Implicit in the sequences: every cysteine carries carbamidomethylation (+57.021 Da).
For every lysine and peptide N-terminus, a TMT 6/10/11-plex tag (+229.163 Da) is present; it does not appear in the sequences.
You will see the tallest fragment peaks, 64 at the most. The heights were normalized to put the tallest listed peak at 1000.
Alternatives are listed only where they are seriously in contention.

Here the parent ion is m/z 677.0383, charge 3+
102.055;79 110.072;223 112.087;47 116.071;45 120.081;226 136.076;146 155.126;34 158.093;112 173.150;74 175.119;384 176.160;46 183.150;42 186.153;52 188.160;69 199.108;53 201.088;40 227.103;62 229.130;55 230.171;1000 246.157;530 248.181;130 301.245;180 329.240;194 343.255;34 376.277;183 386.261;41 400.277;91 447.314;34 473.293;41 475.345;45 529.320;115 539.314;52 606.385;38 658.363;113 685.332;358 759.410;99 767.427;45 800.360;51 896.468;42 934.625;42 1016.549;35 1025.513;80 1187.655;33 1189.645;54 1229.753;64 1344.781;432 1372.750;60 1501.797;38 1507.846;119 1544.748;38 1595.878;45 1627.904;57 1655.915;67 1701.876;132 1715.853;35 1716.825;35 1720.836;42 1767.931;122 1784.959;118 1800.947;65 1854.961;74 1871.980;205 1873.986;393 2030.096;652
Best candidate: VAEETIKDYFEAR, probability 99%
Modifications: only the fixed ones
Precursor mass error: -0.1 ppm
Source protein: M-phase phosphoprotein 8 (MPHOSPH8, Q99549)
Residues: 729-741
Organism: Homo sapiens
Precursor neutral mass: 2028.093 Da
Assigned peaks:
tag ion 230.17
y2+ 246.16
b8+ 1344.78
y1+ 175.12
y5+ 685.33
imm. F 120.08
b1+ 329.24
a1+ 301.25
imm. Y 136.08
b9+ 1507.85
b3+ 529.32
b4+ 658.36
y1-NH3+ 158.09
b5+ 759.41
b2+ 400.28
imm. E 102.06
b7+ 1229.75
y2-NH3+ 229.13
y6+ 800.36
imm. R-NH3 112.09
int. KD 473.29
int. AE 201.09

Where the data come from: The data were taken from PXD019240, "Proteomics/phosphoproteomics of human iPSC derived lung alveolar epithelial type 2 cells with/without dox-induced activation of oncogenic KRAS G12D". Sample organism: Homo sapiens. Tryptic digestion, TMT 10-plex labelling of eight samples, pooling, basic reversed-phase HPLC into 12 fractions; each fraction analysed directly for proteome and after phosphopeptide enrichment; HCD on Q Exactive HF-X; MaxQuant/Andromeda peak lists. Sample details: strain: iPSC line with NKX2-1 GFP and SFTPC tdTomato reporters; material: iPSC-derived alveolar epithelial type 2 cells; genotype: doxycycline-inducible KRAS G12D in AAVS1; extract: whole proteome; tmt mix: doxycycline vs vehicle. Proteins were subjected to digestion with trypsin. Instrument of acquisition: Q Exactive HF-X. Fragments with a clear isotope pattern were recalculated as singly charged ions.